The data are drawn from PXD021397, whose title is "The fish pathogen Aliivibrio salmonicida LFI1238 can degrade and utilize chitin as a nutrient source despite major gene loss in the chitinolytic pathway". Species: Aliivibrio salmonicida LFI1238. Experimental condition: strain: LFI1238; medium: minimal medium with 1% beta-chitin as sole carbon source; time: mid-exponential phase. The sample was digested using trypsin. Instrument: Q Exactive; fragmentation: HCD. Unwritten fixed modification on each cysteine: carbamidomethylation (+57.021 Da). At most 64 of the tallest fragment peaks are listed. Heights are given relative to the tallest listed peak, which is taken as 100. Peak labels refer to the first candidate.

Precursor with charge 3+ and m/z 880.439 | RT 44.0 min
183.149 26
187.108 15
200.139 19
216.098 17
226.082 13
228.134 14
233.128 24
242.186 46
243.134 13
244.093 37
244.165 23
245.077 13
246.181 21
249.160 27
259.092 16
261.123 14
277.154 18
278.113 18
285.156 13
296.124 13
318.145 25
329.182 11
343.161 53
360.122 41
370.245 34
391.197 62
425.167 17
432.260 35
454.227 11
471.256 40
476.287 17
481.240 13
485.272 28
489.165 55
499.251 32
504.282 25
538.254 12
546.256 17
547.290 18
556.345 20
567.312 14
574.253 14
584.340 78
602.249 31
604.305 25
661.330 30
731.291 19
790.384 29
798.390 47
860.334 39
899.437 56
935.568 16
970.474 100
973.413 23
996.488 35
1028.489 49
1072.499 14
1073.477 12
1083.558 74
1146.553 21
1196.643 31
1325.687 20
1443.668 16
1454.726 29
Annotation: 246.181 -> y2+ +VK, 432.260 -> y3+ +W, 547.290 -> y4+ +D, 661.330 -> y5+ +N, 798.390 -> y6+ +H, 899.437 -> y7+ +T, 970.474 -> y8+ +A, 1083.558 -> y9+ +I, 1196.643 -> y10+ +I, 1325.687 -> y11+ +E, 1454.726 -> y12+ +E, 1028.489 -> y17++, 242.186 -> b2+ +LK, 370.245 -> b3+ +Q, 485.272 -> b4+ +D, 584.340 -> b5+ +V, 1072.499 -> b9+, 1443.668 -> b12+ +IEE, 996.488 -> y17-CH4SO++, 567.312 -> b5-NH3+, 556.345 -> a5+, 216.098 -> internal QD-CO, 243.134 -> internal EI, 244.093 -> internal QD, 245.077 -> internal DE, 259.092 -> internal EE, 343.161 -> internal QDV, 360.122 -> internal PM(+15.99)D, 471.256 -> internal KQDV, 489.165 -> internal PM(+15.99)DE, 602.249 -> internal PM(+15.99)DEI, 731.291 -> internal PM(+15.99)DEIE
ID: LKQDVPM(+15.99)DEIEEIIATHNDWVK
Probability correct: 0.99
Lower-ranked matches: none found
Monoisotopic mass: 2638.2949 Da
Matched intensity: 63%
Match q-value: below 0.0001
From protein: Aspartate-semialdehyde dehydrogenase (asd, B6EIH6)
Taxon: Aliivibrio salmonicida
Observed mass: 2638.295 Da